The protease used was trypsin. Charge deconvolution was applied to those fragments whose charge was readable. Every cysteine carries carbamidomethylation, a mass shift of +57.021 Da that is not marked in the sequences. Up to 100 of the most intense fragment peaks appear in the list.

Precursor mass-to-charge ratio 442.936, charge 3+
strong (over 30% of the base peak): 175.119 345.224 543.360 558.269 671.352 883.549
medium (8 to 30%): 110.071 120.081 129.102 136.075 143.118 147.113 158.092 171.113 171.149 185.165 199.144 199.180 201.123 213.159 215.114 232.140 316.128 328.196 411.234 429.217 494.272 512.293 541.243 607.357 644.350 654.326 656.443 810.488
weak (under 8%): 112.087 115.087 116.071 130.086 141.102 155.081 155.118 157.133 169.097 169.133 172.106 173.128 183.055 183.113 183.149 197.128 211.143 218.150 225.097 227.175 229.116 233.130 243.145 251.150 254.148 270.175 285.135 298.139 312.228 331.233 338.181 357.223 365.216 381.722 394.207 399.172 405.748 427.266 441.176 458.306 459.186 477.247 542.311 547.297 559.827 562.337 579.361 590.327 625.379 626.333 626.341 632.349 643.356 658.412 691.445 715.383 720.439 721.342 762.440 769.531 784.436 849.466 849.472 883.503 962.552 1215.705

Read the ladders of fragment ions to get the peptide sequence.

A precursor at m/z 442.936 with charge 3+ means a neutral mass of 1325.786 Da.

y ladder, starting at 19.018 for water plus a proton, read from the C-terminus:
y1 175.119: +156.101 = R
y2 232.140: +57.021 = G
y3 345.224: +113.084 = L/I
y5 543.360: +198.136 = a mass that would fit V + V
y6 656.443: +113.083 = L/I
y7 769.531: +113.088 = L/I
Last y ion to whole peptide (MH+): 557.26 = a gap that this step does not resolve

b series, N-terminal residue first, counted from a proton (1.007):
b2 243.145: +242.138 = a gap (could be E + L/I, or K + N, in either order)
b4 411.234: +168.089 = a gap (could be A + P, in either order)
b5 558.269: +147.035 = M(+15.99)
b6 671.352: +113.083 = L/I
b7 784.436: +113.084 = L/I
b8 883.503: +99.067 = V

From b 883.503, y 345.224 and the neutral mass: 99.07 = V

Reading, N- to C-terminus: <242.138><168.089>M[Oxidation]LLVVLGR (unresolved stretches are given as masses). L stands for leucine or isoleucine, which have the same mass.

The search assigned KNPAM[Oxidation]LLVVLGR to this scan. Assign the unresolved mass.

242.138 = KN (calculated 242.138)
168.089 = PA (calculated 168.090)
The peptide's calculated mass is 1325.785 Da.

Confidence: very high
Matched peaks: 543.360 y5, 558.269 b5, 175.119 y1, 671.352 b6, 345.224 y3, 411.234 b4, 232.140 y2, 143.118 int(LG-28), 199.180 int(LL-28), 171.113 int(LG), 328.196 y3-17, 185.165 int(LV-28), 215.114 y2-17, 158.092 y1-17, 494.272 b5-64, 656.443 y6, 429.217 int(PAM[Oxidation]L), 654.326 b6-17, 199.144 int(VV), 171.149 int(VV-28), 541.243 b5-17, 213.159 int(LV), 607.357 b6-64, 784.436 b7, 769.531 y7, 394.207 b4-17, 112.087 Imm-R-17, 227.175 int(LL), 312.228 int(LVV), 169.097 int(PA), 643.356 a6, 427.266 y4-17, 141.102 int(PA-28), 243.145 b2, 883.503 b8, 720.439 b7-64